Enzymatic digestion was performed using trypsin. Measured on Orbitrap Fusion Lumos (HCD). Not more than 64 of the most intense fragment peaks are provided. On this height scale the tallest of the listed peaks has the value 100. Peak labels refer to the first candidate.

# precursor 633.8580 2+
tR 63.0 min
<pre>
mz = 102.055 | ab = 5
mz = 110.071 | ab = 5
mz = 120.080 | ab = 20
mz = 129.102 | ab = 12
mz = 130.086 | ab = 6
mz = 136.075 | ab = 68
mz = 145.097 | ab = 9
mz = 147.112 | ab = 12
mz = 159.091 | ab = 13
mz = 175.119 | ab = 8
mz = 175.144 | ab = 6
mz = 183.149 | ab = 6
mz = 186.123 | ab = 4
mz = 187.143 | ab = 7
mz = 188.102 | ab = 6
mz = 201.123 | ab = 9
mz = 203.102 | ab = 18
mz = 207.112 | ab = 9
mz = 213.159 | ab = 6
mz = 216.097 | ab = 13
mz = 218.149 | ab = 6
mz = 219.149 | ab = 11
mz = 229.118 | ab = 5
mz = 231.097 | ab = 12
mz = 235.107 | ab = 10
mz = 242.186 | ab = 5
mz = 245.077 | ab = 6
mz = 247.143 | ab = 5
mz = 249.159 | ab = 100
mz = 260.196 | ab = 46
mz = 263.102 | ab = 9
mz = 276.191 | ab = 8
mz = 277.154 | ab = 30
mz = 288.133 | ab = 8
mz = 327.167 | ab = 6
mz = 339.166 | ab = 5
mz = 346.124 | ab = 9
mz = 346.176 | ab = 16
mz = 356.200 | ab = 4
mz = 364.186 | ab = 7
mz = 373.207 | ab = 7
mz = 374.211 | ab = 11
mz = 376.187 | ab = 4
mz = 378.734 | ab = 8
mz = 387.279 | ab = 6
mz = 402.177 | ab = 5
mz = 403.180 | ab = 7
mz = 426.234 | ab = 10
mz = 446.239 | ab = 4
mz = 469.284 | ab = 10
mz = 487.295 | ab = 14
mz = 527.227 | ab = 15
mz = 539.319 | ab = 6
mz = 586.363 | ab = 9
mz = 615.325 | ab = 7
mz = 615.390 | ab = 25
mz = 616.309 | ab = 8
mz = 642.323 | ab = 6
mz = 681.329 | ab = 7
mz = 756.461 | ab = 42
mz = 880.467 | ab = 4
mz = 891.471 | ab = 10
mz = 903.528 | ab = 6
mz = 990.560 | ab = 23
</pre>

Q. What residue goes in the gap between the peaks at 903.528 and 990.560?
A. Gap of 87.032 observed, consistent with residue mass 87.032 for serine (S).

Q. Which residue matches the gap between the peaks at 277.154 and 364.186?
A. Between the peaks lies a gap of 87.032, matching serine (S), for which the residue mass is 87.032.

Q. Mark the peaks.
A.
147.112 → y1 +K
218.149 → y2 +A
756.461 → y7
378.734 → y7++
903.528 → y8 +F
990.560 → y9 +S
277.154 → b2 +YI
364.186 → b3 +S
129.102 → y1-H2O
130.086 → y1-NH3
201.123 → y2-NH3
346.176 → b3-H2O
249.159 → a2
207.112 → internal SF-CO
213.159 → internal VL
235.107 → internal SF
327.167 → internal PTQ
426.234 → internal PTQV
539.319 → internal PTQVL
120.080 → immonium F
136.075 → immonium Y

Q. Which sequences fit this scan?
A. YISFPTQVLAK - 0.98

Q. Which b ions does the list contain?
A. b2 and b3.

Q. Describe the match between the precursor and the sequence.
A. The theoretical m/z is 633.8583, which gives an error of -0.4 ppm.

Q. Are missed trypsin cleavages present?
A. It has none.